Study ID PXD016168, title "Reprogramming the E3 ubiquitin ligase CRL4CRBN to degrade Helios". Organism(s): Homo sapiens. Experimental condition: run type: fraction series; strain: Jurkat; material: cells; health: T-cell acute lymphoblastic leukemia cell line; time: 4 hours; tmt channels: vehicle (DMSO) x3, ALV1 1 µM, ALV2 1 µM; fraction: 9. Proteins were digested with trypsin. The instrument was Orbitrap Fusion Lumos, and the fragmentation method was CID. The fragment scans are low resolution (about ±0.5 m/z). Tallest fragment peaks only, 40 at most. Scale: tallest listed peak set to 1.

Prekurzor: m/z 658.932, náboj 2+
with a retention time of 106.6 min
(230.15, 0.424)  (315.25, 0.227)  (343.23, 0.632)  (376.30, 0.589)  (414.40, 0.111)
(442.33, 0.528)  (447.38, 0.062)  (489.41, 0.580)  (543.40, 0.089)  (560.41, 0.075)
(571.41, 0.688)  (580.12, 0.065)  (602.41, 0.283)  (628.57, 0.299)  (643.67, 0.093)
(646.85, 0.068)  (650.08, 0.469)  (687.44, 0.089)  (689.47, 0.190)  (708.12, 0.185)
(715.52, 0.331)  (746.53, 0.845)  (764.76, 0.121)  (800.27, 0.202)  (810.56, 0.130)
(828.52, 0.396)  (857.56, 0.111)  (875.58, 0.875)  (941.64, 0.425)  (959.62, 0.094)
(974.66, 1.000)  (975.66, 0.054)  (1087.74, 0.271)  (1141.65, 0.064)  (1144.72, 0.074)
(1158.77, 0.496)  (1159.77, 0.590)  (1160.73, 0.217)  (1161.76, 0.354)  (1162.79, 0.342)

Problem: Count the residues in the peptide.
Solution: It contains 8 residues.

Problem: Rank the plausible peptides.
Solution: [TMT6plex]-TLPSSLLK[TMT6plex], probability 0.90

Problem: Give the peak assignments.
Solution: {"376.30": "y1", "489.41": "y2", "650.08": "p-H2O++", "941.64": "b7", "828.52": "b6", "715.52": "b5", "628.57": "b4", "602.41": "y3", "689.47": "y4", "810.56": "b6-H2O", "687.44": "a5"}

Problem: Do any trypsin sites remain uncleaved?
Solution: Zero missed sites.

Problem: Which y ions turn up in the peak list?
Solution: y1, y2, y3 and y4.